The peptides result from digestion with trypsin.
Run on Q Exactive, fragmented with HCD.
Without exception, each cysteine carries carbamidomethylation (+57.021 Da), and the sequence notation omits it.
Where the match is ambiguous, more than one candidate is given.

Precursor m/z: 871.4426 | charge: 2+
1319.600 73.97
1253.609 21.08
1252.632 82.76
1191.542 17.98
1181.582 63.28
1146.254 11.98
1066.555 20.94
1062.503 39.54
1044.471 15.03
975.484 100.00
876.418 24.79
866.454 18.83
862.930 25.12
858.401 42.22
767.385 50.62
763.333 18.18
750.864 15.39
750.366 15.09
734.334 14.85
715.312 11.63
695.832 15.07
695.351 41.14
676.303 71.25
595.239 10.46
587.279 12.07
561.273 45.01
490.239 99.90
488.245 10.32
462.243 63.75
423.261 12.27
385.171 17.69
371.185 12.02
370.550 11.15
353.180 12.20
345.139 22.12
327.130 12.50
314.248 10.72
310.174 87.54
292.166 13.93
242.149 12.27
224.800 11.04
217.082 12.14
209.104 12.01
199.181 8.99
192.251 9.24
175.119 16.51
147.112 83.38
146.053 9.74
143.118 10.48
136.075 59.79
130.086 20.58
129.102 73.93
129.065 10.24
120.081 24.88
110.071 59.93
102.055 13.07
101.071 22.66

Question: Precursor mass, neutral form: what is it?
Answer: (m/z − 1.00728) × 2 = 1740.871 Da.

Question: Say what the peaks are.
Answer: 147.112 [y1]; 310.174 [y2]; 423.261 [y3]; 767.385 [y6]; 866.454 [y7]; 1066.555 [y9]; 1181.582 [y10]; 1252.632 [y11]; 695.351 [y12++]; 353.180 [b3]; 490.239 [b4]; 561.273 [b5]; 676.303 [b6]; 763.333 [b7]; 876.418 [b8]; 975.484 [b9]; 488.245 [b9++]; 1062.503 [b10]; 1191.542 [b11]; 1319.600 [b12]; 129.102 [y1-H2O]; 130.086 [y1-NH3]; 292.166 [y2-H2O]; 750.366 [y6-NH3]; 750.864 [y13-NH3++]; 858.401 [b8-H2O]; 587.279 [b11-H2O++]; 462.243 [a4]; 862.930 [parent-NH3++]; 209.104 [int(HA)]; 217.082 [int(SE)]; 242.149 [int(LQ)]; 327.130 [int(SEQ-H2O)]; 345.139 [int(SEQ)]; 101.071 [immonium Q]; 102.055 [immonium E]; 110.071 [immonium H]; 136.075 [immonium Y]

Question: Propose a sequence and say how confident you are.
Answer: (pyro)-QLQHADSIVSEQLYK [99%]

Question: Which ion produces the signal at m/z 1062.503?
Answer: Ion: b10. m/z: 1062.503. Corresponds to the first 10 residues (QLQHADSIVS), charge 1+.

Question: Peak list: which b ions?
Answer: b3, b4, b5, b6, b7, b8, b9, b10, b11 and b12.

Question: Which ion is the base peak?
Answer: The identity of the m/z 975.484 peak is b9: the first 9 residues (QLQHADSIV), charge 1+.

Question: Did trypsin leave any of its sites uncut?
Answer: None.